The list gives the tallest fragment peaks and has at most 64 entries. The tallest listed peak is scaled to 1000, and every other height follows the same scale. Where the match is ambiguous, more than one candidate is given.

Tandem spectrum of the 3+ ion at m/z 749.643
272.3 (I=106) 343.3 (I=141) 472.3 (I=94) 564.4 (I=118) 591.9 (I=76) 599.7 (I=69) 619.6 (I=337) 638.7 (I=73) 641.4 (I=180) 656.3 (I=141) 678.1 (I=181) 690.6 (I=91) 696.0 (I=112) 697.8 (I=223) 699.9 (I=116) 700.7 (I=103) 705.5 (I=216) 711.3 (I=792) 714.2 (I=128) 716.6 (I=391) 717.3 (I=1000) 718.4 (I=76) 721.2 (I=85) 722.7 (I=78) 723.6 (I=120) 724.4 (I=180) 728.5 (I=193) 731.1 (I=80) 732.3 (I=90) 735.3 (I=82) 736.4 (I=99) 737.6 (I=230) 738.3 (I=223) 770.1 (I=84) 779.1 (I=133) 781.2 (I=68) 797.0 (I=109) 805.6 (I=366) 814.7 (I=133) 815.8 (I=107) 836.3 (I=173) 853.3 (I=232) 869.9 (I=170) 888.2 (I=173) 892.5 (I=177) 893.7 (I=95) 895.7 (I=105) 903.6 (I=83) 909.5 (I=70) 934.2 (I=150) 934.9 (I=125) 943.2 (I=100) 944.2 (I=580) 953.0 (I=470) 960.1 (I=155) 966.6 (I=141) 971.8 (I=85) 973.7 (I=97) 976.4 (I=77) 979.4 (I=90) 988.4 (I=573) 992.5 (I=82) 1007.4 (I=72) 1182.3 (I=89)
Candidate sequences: {"QNS(ph)LGC(cam)IGEC(cam)GVDSAFEAPR": "90%"}
Modified residues: phosphorylation on S3, carbamidomethylation on C6 and carbamidomethylation on C10 | Elemental formula: C88H140N27O36PS2 | Bonds covered: 7 of 19 | From protein: Mex3 RNA binding family member A (Mex3a, G3UYU0) | Species: Mus musculus | Measured neutral mass: 2245.907 Da
Peak identities:
272.3 y2
343.3 y3
472.3 y4
619.6 y5
690.6 y6
892.5 y8
697.8 y13++
853.3 b7
953.0 b17++
988.4 b18++
836.3 b7-NH3
805.6 b15-H2O++
944.2 b17-H2O++
979.4 b18-H2O++
717.3 parent-H3PO4+++

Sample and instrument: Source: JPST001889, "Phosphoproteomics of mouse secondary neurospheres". Sample origin: Mus musculus. Sample details: material: secondary neurospheres (neural stem cells). The protease here was trypsin. These spectra were measured on LTQ Orbitrap. Fragment tolerance: 0.5 m/z.